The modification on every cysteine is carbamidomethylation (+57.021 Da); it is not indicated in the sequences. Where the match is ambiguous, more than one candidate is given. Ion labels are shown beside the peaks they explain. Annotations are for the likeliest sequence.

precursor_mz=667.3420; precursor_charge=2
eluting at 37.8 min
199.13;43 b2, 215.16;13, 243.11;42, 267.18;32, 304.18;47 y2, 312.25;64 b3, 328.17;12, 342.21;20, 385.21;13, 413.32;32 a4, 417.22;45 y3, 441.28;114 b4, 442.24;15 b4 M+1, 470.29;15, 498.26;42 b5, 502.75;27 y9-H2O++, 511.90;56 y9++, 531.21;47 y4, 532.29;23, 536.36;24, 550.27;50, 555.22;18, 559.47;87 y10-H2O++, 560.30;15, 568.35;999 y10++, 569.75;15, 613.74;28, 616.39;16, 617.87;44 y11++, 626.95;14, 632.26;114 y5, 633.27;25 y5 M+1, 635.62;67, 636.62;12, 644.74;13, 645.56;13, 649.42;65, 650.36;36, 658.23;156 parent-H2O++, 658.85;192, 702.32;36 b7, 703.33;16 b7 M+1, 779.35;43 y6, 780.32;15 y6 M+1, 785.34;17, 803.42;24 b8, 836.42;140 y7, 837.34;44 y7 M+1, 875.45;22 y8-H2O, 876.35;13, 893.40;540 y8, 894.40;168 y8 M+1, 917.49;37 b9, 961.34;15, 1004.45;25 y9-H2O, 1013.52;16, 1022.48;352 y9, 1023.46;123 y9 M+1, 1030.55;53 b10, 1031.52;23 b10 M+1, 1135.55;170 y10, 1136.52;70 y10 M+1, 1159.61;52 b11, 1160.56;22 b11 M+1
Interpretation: VVIEGGM[Oxidation]TNLER
Posterior probability: 0.99
Other candidates: none
Chemical formula: C55H96N16O20S; Calculated monoisotopic mass: 1332.6708 Da; Precursor error: -1.0 ppm; Matched intensity: 83%; Bond coverage: 11 of 11; Taxon: Escherichia coli; Cleavage: one end was not made by the enzyme

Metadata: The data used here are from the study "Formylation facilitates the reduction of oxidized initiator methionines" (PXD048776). Sample source (organism): Escherichia coli. Sample conditions: method: C18 nanoLC, Orbitrap Fusion Lumos, positive mode, DDA CID. Digestion protease: trypsin. Frag. method: CID. Low-resolution MS/MS; allow 0.5 m/z on fragment masses.